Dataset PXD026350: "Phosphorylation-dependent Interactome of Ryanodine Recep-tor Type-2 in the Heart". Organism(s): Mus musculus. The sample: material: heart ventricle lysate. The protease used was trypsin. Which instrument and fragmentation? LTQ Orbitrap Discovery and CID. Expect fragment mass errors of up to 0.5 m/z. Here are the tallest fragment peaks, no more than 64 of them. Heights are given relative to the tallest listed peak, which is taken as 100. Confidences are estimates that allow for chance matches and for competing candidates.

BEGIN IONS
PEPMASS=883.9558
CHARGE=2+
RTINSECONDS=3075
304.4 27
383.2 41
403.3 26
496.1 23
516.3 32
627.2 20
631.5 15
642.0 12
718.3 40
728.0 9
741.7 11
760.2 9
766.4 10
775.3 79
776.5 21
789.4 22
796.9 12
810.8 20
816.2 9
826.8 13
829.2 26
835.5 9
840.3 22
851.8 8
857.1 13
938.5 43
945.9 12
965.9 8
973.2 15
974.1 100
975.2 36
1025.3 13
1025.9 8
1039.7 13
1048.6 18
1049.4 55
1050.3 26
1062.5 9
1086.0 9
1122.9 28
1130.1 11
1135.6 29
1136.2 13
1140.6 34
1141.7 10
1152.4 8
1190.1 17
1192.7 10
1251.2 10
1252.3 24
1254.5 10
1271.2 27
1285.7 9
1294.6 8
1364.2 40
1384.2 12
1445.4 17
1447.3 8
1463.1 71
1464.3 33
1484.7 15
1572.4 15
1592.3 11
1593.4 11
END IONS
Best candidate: [Carbamidomethyl]-IIVIMDSYGSDLVER
Chance of being right: 75%
Not ruled out: nothing close
Annotation: b3 (383.2), y3 (403.3), b4 (496.1), y4 (516.3), b5 (627.2), y5 (631.5), y6 (718.3), y7 (775.3), b7 (829.2), y8 (938.5), y9 (1025.3), b9 (1049.4), b9+i (1050.3), y10 (1140.6), y10+i (1141.7), y11 (1271.2)